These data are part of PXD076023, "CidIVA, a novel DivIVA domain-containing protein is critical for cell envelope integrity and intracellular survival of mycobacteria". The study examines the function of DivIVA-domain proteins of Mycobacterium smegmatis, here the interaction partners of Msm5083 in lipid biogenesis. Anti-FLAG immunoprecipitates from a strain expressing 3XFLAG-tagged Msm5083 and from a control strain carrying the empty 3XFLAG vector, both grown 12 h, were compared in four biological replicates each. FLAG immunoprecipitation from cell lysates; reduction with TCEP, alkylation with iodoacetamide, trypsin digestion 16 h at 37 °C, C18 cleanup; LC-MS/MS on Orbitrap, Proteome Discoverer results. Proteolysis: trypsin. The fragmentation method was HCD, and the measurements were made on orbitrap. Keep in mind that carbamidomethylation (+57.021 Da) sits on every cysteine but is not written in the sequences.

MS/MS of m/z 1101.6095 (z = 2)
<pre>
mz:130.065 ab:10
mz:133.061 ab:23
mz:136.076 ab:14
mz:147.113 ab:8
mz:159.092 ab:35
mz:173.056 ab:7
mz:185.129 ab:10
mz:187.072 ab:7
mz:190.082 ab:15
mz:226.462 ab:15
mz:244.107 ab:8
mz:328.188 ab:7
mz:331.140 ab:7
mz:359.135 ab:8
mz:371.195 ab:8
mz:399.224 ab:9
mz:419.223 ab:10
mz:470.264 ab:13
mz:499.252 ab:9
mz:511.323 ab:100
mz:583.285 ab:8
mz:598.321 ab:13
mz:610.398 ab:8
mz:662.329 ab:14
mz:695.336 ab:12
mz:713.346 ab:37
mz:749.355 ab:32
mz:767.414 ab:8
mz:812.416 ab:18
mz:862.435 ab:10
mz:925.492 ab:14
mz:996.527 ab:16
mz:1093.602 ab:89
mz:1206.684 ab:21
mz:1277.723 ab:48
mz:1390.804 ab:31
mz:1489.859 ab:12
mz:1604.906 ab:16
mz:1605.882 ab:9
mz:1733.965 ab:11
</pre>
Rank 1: ALVDAGADVIALPAEWVPGPLK
Posterior probability: 99%
Monoisotopic mass: 2201.2096 Da
Precursor error: -2.3 ppm
Bonds covered: 14 of 21
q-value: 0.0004
Annotation:
147.113,y1
159.092,W immonium
185.129,b2
187.072,int DA
328.188,int LVD
399.224,b4
470.264,b5
511.323,y5
583.285,int PAEWV
598.321,b7
610.398,y6
695.336,b8-H2O
713.346,b8
812.416,b9
925.492,b10
996.527,b11
1093.602,y10
1206.684,b13
1277.723,b14
1390.804,y13
1489.859,y14
1604.906,y15